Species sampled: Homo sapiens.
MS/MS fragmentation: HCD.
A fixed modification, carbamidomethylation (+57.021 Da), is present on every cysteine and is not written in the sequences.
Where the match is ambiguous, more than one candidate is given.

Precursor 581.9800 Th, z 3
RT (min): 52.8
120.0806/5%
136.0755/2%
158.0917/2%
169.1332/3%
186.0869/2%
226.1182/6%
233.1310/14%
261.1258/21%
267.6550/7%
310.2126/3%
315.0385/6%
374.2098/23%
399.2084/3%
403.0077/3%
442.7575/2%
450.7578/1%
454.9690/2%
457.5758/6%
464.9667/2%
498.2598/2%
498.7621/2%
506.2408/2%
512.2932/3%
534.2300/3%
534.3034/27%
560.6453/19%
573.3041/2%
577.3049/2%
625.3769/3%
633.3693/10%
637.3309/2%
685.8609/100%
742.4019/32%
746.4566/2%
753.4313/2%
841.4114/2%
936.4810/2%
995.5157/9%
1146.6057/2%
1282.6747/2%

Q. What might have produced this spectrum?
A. M[+15.9949]LLPQSSAFQLLSHR (90%)

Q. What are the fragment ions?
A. [(120.0806, "imm. F"), (158.0917, "y1-NH3"), (226.1182, "internal PQ"), (233.1310, "a2"), (261.1258, "b2"), (310.2126, "b3-CH4SO"), (374.2098, "b3"), (399.2084, "y3"), (450.7578, "y7²⁺"), (457.5758, "y12³⁺"), (512.2932, "y4"), (560.6453, "precursor-CH4SO³⁺"), (573.3041, "y10²⁺"), (625.3769, "y5"), (637.3309, "y11²⁺"), (685.8609, "y12²⁺"), (742.4019, "y13²⁺"), (753.4313, "y6")]